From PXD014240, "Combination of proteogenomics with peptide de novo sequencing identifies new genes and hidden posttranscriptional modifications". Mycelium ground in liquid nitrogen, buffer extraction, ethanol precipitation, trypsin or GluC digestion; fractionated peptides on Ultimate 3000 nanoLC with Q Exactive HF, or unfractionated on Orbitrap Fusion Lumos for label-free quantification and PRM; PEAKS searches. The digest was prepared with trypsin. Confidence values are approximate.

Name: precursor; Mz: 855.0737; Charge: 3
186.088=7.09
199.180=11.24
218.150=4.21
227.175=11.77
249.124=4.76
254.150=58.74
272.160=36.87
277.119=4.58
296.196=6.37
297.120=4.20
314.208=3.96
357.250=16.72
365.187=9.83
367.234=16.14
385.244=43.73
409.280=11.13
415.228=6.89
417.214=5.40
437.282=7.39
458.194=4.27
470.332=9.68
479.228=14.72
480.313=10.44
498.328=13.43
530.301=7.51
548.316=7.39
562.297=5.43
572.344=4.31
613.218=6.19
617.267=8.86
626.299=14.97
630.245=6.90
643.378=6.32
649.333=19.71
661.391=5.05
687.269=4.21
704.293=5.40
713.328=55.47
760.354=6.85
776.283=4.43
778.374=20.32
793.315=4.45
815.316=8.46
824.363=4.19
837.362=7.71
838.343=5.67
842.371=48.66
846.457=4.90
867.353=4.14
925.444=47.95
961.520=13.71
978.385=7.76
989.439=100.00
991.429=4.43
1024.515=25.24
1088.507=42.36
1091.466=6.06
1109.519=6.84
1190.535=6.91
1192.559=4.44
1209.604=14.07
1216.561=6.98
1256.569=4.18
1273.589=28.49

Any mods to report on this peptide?
Yes, the peptide bears oxidation on M22.

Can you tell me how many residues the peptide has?
Residue count: 24.

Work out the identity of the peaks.
m/z 989.439: y8
m/z 254.150: b3-H2O
m/z 713.328: y6
m/z 842.371: y7
m/z 925.444: y8-CH4SO
m/z 385.244: b4
m/z 1088.507: y9
m/z 272.160: b3
m/z 1273.589: y11
m/z 1024.515: y9-CH4SO
m/z 778.374: y7-CH4SO
m/z 649.333: y6-CH4SO
m/z 357.250: a4
m/z 367.234: b4-H2O
m/z 626.299: y5
m/z 479.228: y4
m/z 498.328: b5
m/z 227.175: int II
m/z 199.180: int II-CO
m/z 480.313: b5-H2O
m/z 365.187: y3
m/z 470.332: a5
m/z 186.088: int QG
m/z 1216.561: y10
m/z 415.228: y4-CH4SO
m/z 296.196: int SII-H2O
m/z 643.378: b6-H2O
m/z 562.297: y5-CH4SO
m/z 661.391: b6
m/z 249.124: int FE-CO
m/z 277.119: int FE
m/z 218.150: y2
m/z 824.363: y7-H2O
m/z 1256.569: y11-NH3
m/z 314.208: int SII

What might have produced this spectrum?
ASIILYGDGASNQGQVFESFNM(+15.99)AK - 99%

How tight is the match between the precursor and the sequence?
The error is -2.6 ppm, given a calculated m/z of 855.0760.